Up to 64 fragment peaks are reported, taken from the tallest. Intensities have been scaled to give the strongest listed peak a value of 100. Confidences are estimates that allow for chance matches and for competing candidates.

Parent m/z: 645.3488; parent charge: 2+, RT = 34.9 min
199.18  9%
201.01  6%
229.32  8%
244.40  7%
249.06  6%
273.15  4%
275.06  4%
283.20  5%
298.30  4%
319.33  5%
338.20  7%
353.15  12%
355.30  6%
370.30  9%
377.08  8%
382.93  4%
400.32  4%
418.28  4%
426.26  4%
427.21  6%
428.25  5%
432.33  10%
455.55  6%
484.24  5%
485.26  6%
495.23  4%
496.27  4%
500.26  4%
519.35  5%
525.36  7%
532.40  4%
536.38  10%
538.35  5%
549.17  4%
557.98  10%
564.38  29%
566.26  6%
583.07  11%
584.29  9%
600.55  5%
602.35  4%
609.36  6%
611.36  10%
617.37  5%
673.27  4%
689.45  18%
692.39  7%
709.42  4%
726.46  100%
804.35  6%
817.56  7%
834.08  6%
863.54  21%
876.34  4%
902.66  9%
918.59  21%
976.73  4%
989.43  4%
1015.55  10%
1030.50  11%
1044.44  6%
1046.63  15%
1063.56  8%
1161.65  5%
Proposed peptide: LLAEHPAGEQPK - 99%
Calculated mass: 1288.6776 Da
Mass error: +4.3 ppm
Matched intensity: 45%
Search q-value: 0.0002
Neutral mass: 1288.683 Da
Order not shown by the fragments: P6-E9, P11-K12
Labelled peaks:
* 726.46 = y_7
* 863.54 = y_8
* 432.33 = y_8^2+
* 1063.56 = y_10
* 532.40 = y_10^2+
* 298.30 = b_3
* 427.21 = b_4
* 564.38 = b_5
* 918.59 = b_9
* 1046.63 = b_10
* 484.24 = y_4-NH3
* 611.36 = y_6-H2O
* 709.42 = y_7-NH3
* 199.18 = a_2
* 536.38 = a_5

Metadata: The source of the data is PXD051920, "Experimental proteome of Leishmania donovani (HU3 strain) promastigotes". Species of origin: Leishmania donovani. Experimental condition: strain: HU3; material: promastigote cells; time: mid-logarithmic growth phase; medium: RPMI with 10% fetal bovine serum and hemin. Proteolysis was carried out with trypsin. Run on LTQ Orbitrap Velos. Expect fragment mass errors of up to 0.5 m/z.